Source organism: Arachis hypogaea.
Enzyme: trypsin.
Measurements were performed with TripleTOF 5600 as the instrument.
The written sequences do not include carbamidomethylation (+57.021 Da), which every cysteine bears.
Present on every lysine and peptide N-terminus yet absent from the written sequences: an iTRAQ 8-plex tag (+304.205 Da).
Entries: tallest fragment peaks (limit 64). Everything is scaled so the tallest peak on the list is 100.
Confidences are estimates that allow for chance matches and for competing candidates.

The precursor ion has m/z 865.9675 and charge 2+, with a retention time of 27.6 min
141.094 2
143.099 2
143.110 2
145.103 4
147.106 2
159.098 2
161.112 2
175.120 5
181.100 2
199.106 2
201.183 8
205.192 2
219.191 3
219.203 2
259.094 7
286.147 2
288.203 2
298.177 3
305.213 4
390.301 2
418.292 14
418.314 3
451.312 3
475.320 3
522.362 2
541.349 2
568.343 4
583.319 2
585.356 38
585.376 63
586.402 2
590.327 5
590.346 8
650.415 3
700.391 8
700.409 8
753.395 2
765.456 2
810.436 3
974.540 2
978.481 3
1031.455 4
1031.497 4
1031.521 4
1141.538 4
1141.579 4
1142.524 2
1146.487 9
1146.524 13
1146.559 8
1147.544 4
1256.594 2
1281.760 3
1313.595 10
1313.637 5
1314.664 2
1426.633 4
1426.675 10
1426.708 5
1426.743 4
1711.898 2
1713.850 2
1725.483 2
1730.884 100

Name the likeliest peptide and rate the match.
LGDYYDDPTVLR [0.99]

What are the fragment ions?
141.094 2 ?
143.099 2 ?
143.110 2 ?
145.103 4 ?
147.106 2 ?
159.098 2 ?
161.112 2 ?
175.120 5 y1
181.100 2 ?
199.106 2 ?
201.183 8 ?
205.192 2 ?
219.191 3 ?
219.203 2 ?
259.094 7 ?
286.147 2 ?
288.203 2 y2
298.177 3 int. PTV
305.213 4 intact tag
390.301 2 a1
418.292 14 b1
418.314 3 ?
451.312 3 ?
475.320 3 b2
522.362 2 ?
541.349 2 ?
568.343 4 y5-NH3
583.319 2 ?
585.356 38 ?
585.376 63 y5
586.402 2 ?
590.327 5 ?
590.346 8 b3
650.415 3 ?
700.391 8 y6
700.409 8 ?
753.395 2 b4
765.456 2 ?
810.436 3 ?
974.540 2 ?
978.481 3 y8
1031.455 4 ?
1031.497 4 b6
1031.521 4 ?
1141.538 4 y9
1141.579 4 ?
1142.524 2 ?
1146.487 9 ?
1146.524 13 b7
1146.559 8 ?
1147.544 4 ?
1256.594 2 y10
1281.760 3 ?
1313.595 10 y11
1313.637 5 ?
1314.664 2 ?
1426.633 4 ?
1426.675 10 ?
1426.708 5 ?
1426.743 4 ?
1711.898 2 ?
1713.850 2 ?
1725.483 2 ?
1730.884 100 precursor